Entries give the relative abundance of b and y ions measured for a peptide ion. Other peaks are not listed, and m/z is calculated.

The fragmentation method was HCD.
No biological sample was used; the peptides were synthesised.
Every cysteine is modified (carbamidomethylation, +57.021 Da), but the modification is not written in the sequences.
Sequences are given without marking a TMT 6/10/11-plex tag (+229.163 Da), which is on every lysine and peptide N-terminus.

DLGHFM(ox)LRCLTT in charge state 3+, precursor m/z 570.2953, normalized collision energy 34
120.0655	310	y1
221.1132	120	y2
326.6844	879	b4^2
345.1971	300	b1
400.2186	230	b5^2
458.2812	120	b2
473.7363	160	b6^2
515.3027	999	b3
529.2621	10	y8^2
530.2784	30	b7^2
597.7916	30	y9^2
608.3289	80	b8^2
650.3290	70	y5
652.3616	370	b4
688.3442	130	b9^2
744.8863	120	b10^2
763.4131	220	y6
795.4101	30	b11^2
799.4300	20	b5
910.4485	90	y7
1057.5168	60	y8

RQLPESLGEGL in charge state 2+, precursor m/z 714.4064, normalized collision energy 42
132.1019	529	y1
189.1234	709	y2
318.1660	20	y3
375.1874	30	y4
386.2713	420	b1
427.2583	999	b5^2
470.7743	899	b6^2
514.3299	310	b2
527.3163	230	b7^2
555.8271	539	b8^2
575.3035	20	y6
620.3484	280	b9^2
627.4139	240	b3
648.8591	90	b10^2
724.4667	20	b4
801.3989	40	y8
853.5093	290	b5
940.5413	220	b6
1053.6254	50	b7
1110.6469	110	b8
1239.6895	40	b9
1296.7109	20	b10

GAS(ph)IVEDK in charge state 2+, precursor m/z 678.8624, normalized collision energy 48
287.1917	909	b1
358.2288	549	b2
376.2757	999	y1
491.3027	200	y2
620.3453	150	y3
719.4137	100	y4
832.4977	20	y5

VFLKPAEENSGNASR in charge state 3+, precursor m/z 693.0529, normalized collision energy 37
175.1190	346	y1
262.1510	38	y2
329.2386	577	b1
333.1881	38	y3
473.8281	884	b4^2
476.3070	384	b2
504.2525	77	y5
557.8730	154	b6^2
589.3911	307	b3
591.2845	77	y6
622.3943	269	b7^2
686.9156	230	b8^2
705.3275	230	y7
743.9371	192	b9^2
744.8839	230	y12^2
787.4531	77	b10^2
801.4258	154	y13^2
815.9639	154	b11^2
834.3701	230	y8
872.9854	230	b12^2
874.9601	461	y14^2
908.5039	38	b13^2
946.6490	38	b4
952.0199	154	b14^2
963.4126	115	y9
1034.4497	77	y10
1131.5026	999	y11

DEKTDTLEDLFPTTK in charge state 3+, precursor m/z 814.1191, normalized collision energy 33
338.2156	180	y4^2
345.1971	40	b1
376.2757	190	y1
411.7498	50	y5^2
416.2525	20	b3^2
466.7763	20	b4^2
474.2397	30	b2
477.3234	130	y2
524.2898	420	b5^2
574.8136	80	b6^2
578.3711	110	y3
631.3557	80	b7^2
675.4238	999	y4
695.8770	150	b8^2
753.3904	939	b9^2
754.9059	80	y11^2
809.9324	509	b10^2
822.4922	200	y5
883.4667	260	b11^2
931.9930	30	b12^2
935.5764	70	y6
1047.5723	10	b5
1048.5800	10	y14^2
1050.6033	30	y7
1179.6459	30	y8
1393.7776	20	y10
1505.7736	10	b9
1765.9260	10	b11